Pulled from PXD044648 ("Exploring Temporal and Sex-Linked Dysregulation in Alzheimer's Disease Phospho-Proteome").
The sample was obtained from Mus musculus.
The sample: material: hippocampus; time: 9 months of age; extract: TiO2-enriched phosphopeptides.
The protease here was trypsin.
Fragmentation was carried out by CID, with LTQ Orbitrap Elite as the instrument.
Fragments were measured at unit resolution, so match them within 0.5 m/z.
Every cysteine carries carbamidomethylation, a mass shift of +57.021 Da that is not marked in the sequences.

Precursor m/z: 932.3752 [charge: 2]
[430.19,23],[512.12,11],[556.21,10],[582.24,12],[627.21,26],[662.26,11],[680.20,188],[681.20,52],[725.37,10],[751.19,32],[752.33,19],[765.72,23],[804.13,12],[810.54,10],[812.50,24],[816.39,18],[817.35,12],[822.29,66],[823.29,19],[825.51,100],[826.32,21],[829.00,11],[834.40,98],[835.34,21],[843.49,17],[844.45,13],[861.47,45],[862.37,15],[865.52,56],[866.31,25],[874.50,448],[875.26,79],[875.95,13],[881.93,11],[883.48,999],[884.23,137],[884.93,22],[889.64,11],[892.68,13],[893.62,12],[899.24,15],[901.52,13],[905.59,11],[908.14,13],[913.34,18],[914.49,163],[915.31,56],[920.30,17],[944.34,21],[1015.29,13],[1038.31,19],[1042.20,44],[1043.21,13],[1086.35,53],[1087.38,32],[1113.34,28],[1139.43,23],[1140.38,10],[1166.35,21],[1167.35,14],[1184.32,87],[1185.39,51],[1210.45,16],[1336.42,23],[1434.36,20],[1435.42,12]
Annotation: 883.48 = precursor-H3PO4^2+; 680.20 = y6; 1184.32 = b12; 822.29 = y8; 1086.35 = b12-H3PO4; 681.20 = y6 13C; 1185.39 = b12 13C; 1042.20 = b10; 1087.38 = b12-H3PO4 13C; 751.19 = y7; 1113.34 = b11; 627.21 = b7-H3PO4; 430.19 = b4; 1336.42 = y14-H3PO4; 1139.43 = y11; 1166.35 = b12-H2O; 944.34 = b10-H3PO4; 1434.36 = y14; 752.33 = y7 13C; 823.29 = y8 13C; 1015.29 = b11-H3PO4; 1043.21 = b10 13C; 582.24 = y6-H3PO4; 1140.38 = y11 13C; 556.21 = b6-H3PO4
Peptide: KEGDGS[+79.9663]ATTDAAPATS[+79.9663]PK
Estimated probability: 80%
Runners-up: KEGDGS[+79.9663]ATTDAAPAT[+79.9663]SPK (20%)
The fragments leave the site open.
From protein: Neuromodulin (Gap43, P06837) | Precursor neutral mass: 1862.736 Da